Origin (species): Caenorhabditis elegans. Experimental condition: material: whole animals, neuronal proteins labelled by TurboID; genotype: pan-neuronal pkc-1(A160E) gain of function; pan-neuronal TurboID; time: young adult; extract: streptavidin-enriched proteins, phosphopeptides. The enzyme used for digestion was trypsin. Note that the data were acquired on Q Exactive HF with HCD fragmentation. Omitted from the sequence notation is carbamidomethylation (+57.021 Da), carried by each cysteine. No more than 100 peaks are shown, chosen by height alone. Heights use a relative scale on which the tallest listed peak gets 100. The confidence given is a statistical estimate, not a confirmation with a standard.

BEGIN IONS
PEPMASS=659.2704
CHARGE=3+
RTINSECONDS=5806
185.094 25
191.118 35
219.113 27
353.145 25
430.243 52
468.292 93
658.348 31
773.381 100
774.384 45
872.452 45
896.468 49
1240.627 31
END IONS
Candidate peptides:
  FAAFAS(+79.97)PDNS(+79.97)PNEPPVR - low, 60%
Neutral mass: 1974.789 Da
Interpreted peaks: y4 (468.292); a2 (191.118); b2 (219.113)